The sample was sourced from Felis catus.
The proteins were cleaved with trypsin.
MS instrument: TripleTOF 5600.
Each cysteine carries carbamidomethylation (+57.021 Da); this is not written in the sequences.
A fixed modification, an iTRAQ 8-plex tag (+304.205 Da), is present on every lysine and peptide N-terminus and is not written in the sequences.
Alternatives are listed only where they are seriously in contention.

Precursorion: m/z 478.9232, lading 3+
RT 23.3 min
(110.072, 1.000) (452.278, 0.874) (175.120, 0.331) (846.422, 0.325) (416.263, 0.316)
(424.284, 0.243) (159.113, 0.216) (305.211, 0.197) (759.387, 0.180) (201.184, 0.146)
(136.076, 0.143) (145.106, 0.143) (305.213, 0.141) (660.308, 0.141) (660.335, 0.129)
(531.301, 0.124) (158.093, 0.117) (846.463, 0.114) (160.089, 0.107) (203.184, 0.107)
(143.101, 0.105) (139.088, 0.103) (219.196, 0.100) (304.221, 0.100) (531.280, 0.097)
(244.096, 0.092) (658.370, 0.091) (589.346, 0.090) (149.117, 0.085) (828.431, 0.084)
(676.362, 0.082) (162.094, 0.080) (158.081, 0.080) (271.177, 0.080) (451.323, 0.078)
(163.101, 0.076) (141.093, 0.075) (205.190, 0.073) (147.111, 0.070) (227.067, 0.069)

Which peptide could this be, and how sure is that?
  FHSVEDQLR - 99%

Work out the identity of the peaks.
  175.120 y1
  416.263 y3
  531.280 y4
  660.335 y5
  759.387 y6
  846.422 y7
  452.278 b1
  589.346 b2
  676.362 b3
  158.093 y1-NH3
  271.177 y2-NH3
  828.431 y7-H2O
  658.370 b3-H2O
  424.284 a1
  110.072 immonium H
  305.211 whole tag

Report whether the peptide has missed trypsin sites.
No missed sites.